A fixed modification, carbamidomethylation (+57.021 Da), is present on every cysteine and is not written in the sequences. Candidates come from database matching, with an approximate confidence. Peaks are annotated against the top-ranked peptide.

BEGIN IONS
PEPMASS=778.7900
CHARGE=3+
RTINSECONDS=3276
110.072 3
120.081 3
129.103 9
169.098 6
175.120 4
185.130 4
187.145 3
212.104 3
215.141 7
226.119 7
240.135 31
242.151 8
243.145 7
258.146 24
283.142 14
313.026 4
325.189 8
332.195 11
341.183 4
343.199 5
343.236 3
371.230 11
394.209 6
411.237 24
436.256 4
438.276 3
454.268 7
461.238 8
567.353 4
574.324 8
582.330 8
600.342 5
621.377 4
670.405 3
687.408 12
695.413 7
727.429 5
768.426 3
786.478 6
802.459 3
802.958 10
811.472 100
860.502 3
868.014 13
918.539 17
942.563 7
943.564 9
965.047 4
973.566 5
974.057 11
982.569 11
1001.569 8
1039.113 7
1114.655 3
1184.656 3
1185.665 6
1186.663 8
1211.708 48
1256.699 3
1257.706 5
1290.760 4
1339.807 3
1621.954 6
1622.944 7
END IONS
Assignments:
811.472 y15++
1211.708 y11
240.135 b3-H2O
258.146 b3
411.237 int. PANK
918.539 y17++
283.142 int. PAN
868.014 y16++
687.408 y6
332.195 y3
371.230 b4
982.569 y18++
974.057 y18-NH3++
802.958 y15-NH3++
129.103 y1-H2O
1001.569 y9
574.324 y5
325.189 int. LQT-H2O
242.151 int. LQ
461.238 y4
582.330 b6-H2O
1039.113 y19++
215.141 int. TI
243.145 int. NK
695.413 b7-H2O
169.098 int. PA
786.478 y7
343.199 int. LQT
973.566 y18-H2O++
600.342 b6
727.429 y13++
621.377 int. PANKPL
670.405 y12++
343.236 a4
1339.807 y12
1114.655 y10
187.145 int. TI-CO
Leading candidate: GSILQTIPANKPLSQVLLEGQK [confident]
Mass error: +7.0 ppm; Protein match: E3 ubiquitin-protein ligase CBL-C (CBLC, Q9ULV8); Protein positions: 282-303; Species: Homo sapiens; Order not fixed by the main ion series: G1-I3, P8-A9, S14-Q15, G20-K22

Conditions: Material from Homo sapiens was analysed. Note that fragmentation was by HCD.